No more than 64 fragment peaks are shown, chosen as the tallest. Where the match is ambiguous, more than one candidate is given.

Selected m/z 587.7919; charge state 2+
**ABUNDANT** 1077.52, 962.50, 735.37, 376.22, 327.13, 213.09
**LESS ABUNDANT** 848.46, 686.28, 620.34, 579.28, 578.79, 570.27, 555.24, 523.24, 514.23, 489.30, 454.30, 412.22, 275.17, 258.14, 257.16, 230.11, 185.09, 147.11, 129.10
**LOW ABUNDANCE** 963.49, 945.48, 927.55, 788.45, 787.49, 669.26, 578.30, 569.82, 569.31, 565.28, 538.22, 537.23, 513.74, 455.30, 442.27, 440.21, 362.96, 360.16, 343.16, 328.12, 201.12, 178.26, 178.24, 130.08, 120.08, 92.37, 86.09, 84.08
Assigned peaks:
  147.11 y1
  275.17 y2
  376.22 y3
  489.30 y4
  620.34 y5
  735.37 y6
  848.46 y7
  962.50 y8
  1077.52 y9
  213.09 b2
  327.13 b3
  440.21 b4
  555.24 b5
  686.28 b6
  129.10 y1-H2O
  130.08 y1-NH3
  257.16 y2-H2O
  258.14 y2-NH3
  945.48 y8-NH3
  537.23 b5-H2O
  538.22 b5-NH3
  669.26 b6-NH3
  185.09 a2
  578.79 parent-H2O 2+
  579.28 parent-NH3 2+
  230.11 int TQ
  343.16 int DNI
  360.16 int IDM
  84.08 immonium K-NH3
  86.09 immonium L/I
ID: PDNIDMITQK
Confidence: 99%
Mods: none | Elemental formula: C49H83N13O18S | Calculated mass: 1173.5700 Da | Intensity explained: 75% | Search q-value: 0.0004 | Precursor neutral mass: 1173.569 Da | Order taken from the database: none

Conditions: The protease here was trypsin. The data were collected using HCD fragmentation.